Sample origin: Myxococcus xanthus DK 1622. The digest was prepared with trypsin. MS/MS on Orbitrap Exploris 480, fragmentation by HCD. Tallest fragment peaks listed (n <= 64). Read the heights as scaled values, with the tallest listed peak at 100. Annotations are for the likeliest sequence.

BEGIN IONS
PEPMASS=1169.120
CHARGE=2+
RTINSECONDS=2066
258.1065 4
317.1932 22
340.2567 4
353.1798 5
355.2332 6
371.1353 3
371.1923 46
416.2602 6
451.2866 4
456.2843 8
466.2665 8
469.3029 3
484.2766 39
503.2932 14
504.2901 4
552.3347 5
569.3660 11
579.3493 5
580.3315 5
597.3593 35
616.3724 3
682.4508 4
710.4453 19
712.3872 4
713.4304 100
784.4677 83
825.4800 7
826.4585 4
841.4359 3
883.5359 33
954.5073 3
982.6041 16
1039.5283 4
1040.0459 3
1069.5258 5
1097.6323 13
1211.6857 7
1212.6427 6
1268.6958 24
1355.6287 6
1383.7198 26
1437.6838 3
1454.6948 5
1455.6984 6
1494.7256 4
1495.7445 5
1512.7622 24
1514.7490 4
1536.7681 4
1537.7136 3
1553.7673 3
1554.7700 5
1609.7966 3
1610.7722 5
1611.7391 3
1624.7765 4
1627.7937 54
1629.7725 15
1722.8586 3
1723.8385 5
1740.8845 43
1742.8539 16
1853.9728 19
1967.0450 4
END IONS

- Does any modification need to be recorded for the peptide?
  No modifications to list.

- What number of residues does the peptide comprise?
  22 residues long.

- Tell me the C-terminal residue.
  R (arginine).

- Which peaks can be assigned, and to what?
  258.1065 [EQ internal], 317.1932 [y3], 340.2567 [LLL internal], 353.1798 [b3-H2O], 355.2332 [QLL internal], 371.1923 [b3], 416.2602 [y4], 456.2843 [a4], 466.2665 [b4-H2O], 484.2766 [b4], 503.2932 [y5], 569.3660 [a5], 579.3493 [b5-H2O], 580.3315 [b5-NH3], 597.3593 [b5], 616.3724 [y6], 682.4508 [a6], 710.4453 [b6], 713.4304 [y7], 784.4677 [y8], 825.4800 [b7], 883.5359 [y9], 954.5073 [b8], 982.6041 [y10], 1097.6323 [y11], 1211.6857 [y12], 1268.6958 [y13], 1355.6287 [b12], 1383.7198 [y14], 1437.6838 [b13-NH3], 1454.6948 [b13], 1455.6984 [b13 iso1], 1495.7445 [y15-NH3], 1512.7622 [y15], 1553.7673 [b14], 1554.7700 [b14 iso1], 1609.7966 [y16-H2O], 1610.7722 [y16-NH3], 1627.7937 [y16], 1722.8586 [y17-H2O], 1723.8385 [y17-NH3], 1740.8845 [y17], 1853.9728 [y18], 1967.0450 [y19]

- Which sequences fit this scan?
  IEQLLLDEDGNDVVAPLSVAAR
Posterior probability: 0.99

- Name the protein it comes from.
  Exodeoxyribonuclease 7 small subunit (xseB, Q1D3G1), residues 73 to 94.

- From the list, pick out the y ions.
  y3, y4, y5, y6, y7, y8, y9, y10, y11, y12, y13, y14, y15, y16, y17, y18 and y19.

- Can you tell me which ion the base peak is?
  m/z 713.4304 is y7: the last 7 residues (PLSVAAR), charge 1+.